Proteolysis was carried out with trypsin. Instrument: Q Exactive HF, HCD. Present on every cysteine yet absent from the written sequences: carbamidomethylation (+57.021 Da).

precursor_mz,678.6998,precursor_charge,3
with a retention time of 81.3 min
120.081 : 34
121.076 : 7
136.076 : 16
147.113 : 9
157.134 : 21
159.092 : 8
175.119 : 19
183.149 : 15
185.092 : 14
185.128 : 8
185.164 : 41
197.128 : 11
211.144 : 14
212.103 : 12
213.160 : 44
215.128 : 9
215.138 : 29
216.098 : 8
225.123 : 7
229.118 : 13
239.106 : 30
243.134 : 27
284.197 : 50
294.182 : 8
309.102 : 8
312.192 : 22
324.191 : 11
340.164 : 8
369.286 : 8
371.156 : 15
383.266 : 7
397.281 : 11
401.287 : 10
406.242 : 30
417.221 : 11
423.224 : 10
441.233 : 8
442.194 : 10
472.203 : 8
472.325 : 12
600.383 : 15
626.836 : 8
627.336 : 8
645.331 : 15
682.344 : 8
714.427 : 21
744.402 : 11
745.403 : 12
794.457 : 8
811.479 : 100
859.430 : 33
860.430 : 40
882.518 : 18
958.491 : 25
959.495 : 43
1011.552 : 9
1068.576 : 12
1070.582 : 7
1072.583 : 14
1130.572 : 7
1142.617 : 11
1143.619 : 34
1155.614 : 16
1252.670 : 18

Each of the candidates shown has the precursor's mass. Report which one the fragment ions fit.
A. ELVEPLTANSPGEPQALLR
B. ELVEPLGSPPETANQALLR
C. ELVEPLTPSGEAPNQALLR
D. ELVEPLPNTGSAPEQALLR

Answer: C, ELVEPLTPSGEAPNQALLR.

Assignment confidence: 99%
Peak annotations:
y(1) +R 175.119
y(3) +LL 401.287
y(4) +A 472.325
y(5) +Q 600.383
y(6) +N 714.427
y(7) +P 811.479
y(7)++ 406.242
y(8) +A 882.518
y(9) +E 1011.552
y(10) +G 1068.576
y(11) +S 1155.614
y(12) +P 1252.670
y(12)++ 626.836
b(2) +EL 243.134
y(7)-NH3 794.457
b(2)-H2O 225.123
b(3)-H2O 324.191
a(2) 215.138
int PLT-H2O 294.182
int PLT 312.192
int PNQ 340.164
int PSGE 371.156
int EPLT 441.233
int PSGEA 442.194
y(12)++ isotope 627.336
Probable co-eluting peptide: LVAIVDVIDQNR (2+), giving b(2) 213.160, b(3) 284.197, b(4) 397.281, y(3) 417.221, y(5) 645.331, y(6) 744.402, y(7) 859.430, y(8) 958.491, y(10) 1142.617